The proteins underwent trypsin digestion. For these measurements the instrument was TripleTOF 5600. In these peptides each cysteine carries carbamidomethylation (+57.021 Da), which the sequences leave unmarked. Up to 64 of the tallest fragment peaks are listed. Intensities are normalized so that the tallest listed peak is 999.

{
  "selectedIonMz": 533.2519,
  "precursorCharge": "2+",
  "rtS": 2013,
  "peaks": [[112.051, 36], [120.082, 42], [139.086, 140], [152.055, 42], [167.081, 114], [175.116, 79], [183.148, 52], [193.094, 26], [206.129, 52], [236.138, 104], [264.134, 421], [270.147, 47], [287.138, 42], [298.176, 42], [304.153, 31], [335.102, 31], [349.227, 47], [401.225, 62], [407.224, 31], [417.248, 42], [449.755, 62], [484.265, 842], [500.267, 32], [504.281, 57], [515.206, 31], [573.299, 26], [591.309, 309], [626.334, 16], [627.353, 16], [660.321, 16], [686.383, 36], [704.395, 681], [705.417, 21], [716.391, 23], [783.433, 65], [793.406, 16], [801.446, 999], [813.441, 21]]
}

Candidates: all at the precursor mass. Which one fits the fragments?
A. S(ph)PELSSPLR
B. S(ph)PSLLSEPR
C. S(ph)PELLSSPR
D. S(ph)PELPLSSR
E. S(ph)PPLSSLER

Answer: E
The matched b and y ions number 4 for A, 4 for B, 4 for C, 4 for D and 8 for E.

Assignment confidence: confident
Peak assignments:
- 167.081: b2-H3PO4
- 175.116: y1
- 264.134: b3-H3PO4
- 287.138: y2-NH3
- 298.176: internal PLS
- 401.225: y7^2+
- 417.248: y3
- 449.755: y8^2+
- 484.265: p-H3PO4^2+
- 504.281: y4
- 573.299: y5-H2O
- 591.309: y5
- 686.383: y6-H2O
- 704.395: y6
- 783.433: y7-H2O
- 793.406: b8-H3PO4
- 801.446: y7